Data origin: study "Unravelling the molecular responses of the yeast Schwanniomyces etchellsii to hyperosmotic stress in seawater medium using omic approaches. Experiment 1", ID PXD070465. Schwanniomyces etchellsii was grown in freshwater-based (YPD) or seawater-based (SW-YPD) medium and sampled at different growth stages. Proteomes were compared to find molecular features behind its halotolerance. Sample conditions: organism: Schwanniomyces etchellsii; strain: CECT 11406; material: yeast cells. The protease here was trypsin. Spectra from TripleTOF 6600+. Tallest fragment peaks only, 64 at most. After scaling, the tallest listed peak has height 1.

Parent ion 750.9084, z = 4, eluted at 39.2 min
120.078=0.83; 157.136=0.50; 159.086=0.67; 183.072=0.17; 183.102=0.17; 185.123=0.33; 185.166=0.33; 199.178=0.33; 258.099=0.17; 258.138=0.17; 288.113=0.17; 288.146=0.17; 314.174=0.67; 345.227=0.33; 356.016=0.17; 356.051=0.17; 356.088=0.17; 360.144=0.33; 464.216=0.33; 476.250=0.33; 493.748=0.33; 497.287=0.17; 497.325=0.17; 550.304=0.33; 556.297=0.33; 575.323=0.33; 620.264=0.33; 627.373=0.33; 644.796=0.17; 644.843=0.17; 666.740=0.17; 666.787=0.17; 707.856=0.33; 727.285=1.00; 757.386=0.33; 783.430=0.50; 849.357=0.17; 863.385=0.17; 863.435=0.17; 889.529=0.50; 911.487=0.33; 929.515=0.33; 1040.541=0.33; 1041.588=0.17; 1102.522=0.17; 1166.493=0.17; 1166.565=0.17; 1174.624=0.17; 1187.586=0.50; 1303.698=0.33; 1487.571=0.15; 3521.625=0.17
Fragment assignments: y3 +AVR = 345.227; y7 = 783.430; y9 +GA = 911.487; y10 +E = 1040.541; y11 +F = 1187.586; y13^2 +NL = 707.856; y14^2 +V = 757.386; b3 +AIE = 314.174; b6 +VLT = 627.373; b10 = 1041.588; a2 = 157.136; Imm-F = 120.078
First choice: AIEVLTANKTWFLVNLFEGAPHGFAVR, probability 90%
Mods: none
Theoretical neutral mass: 2999.6021 Da
Share of listed intensity explained: 33%
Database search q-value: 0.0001
Precursor neutral mass: 2999.604 Da